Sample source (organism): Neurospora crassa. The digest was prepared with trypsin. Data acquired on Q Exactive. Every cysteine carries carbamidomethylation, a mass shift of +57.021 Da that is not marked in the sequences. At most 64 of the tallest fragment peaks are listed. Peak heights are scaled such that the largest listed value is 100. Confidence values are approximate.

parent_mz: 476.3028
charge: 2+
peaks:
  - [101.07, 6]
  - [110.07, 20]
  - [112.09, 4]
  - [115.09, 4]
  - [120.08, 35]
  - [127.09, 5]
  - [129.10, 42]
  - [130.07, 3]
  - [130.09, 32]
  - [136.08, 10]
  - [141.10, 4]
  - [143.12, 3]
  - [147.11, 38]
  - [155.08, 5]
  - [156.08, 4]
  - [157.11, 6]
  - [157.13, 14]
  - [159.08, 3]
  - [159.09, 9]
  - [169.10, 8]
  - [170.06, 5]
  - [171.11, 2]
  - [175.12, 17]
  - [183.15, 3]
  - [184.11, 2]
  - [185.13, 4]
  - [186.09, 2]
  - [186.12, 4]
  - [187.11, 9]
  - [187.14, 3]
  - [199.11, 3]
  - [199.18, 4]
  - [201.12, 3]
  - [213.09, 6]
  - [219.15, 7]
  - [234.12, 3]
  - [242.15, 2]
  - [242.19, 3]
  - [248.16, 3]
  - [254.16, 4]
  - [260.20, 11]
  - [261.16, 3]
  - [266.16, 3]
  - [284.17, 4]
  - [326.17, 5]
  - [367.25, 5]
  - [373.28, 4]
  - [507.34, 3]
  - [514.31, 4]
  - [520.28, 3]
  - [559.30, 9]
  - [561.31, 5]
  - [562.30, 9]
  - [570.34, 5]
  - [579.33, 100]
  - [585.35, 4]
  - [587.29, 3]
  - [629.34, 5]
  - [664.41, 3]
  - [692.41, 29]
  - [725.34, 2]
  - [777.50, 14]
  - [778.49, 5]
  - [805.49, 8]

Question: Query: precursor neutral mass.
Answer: A neutral mass of 950.591 Da follows from (m/z − 1.00728) × 2.

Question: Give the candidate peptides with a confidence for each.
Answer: RPLPDILK (firm, 99%)

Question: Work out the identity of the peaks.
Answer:
ion	m/z
imm. R-NH3	112.09
y(1)-H2O	129.10
y(1)-NH3	130.09
y(1)	147.11
PD internal	213.09
y(2)-H2O	242.19
b(2)	254.16
y(2)	260.20
LPD internal	326.17
b(3)	367.25
y(3)	373.28
b(5)-H2O	561.31
b(5)-NH3	562.30
b(5)	579.33
b(6)	692.41
a(7)	777.50
b(7)	805.49

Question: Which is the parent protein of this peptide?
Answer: RNA binding effector protein Scp160 (NCU03897, V5IM50), residues 155 to 162.